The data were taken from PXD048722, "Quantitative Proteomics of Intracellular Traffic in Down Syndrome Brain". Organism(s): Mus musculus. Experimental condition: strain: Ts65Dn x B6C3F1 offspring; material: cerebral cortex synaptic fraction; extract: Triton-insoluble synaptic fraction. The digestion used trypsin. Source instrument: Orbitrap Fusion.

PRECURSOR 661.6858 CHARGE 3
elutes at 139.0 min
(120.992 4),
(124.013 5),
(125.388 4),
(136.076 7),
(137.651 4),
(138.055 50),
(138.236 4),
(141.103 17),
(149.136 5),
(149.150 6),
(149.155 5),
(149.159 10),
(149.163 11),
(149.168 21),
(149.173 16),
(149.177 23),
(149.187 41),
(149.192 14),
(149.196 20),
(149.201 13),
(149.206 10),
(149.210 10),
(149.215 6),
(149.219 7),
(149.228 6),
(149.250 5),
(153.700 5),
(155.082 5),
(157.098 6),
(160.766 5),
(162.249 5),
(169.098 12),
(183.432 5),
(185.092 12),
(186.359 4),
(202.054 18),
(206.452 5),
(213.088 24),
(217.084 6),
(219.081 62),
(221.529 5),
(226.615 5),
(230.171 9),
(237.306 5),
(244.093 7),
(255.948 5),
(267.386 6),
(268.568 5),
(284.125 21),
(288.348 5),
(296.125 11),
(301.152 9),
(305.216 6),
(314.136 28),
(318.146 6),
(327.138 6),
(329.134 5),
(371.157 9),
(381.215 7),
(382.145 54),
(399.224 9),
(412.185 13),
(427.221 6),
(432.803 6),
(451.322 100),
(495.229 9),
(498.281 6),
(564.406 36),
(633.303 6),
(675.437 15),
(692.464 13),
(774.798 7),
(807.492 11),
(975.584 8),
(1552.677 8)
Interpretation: AM[Oxidation]YLPDTLSPADQLK[TMTpro] [0.99]
Modifications: oxidation on M2 and a TMTpro tag on K15
Formula: C82[13C]7H144N18[15N]2O28S
Calculated monoisotopic mass: 1982.0355 Da
Backbone bonds with an ion: 8 of 14
Protein match: Mitochondrial proton/calcium exchanger protein (Letm1, Q9Z2I0)
Position in protein: 419-433
Protein's organism: Mus musculus
Neutral mass: 1982.036 Da
Order not shown by the fragments: A1-M2, P5-S9, P10-A11
Interpreted peaks:
| m/z | ion |
|---|---|
| 451.322 | y1 |
| 219.081 | b2 |
| 382.145 | b3 |
| 564.406 | y2 |
| 314.136 | int PDT |
| 284.125 | int PAD |
| 675.437 | y3-NH3 |
| 692.464 | y3 |
| 412.185 | int PADQ |
| 296.125 | int PDT-H2O |
| 807.492 | y4 |
| 399.224 | int TLSP |
| 495.229 | b4 |
| 371.157 | int SPAD |
| 975.584 | y6 |
| 136.076 | Imm-Y |
| 318.146 | b3-CH4SO |
| 305.216 | cleaved tag |
| 427.221 | int LPDT |
| 155.082 | b2-CH4SO |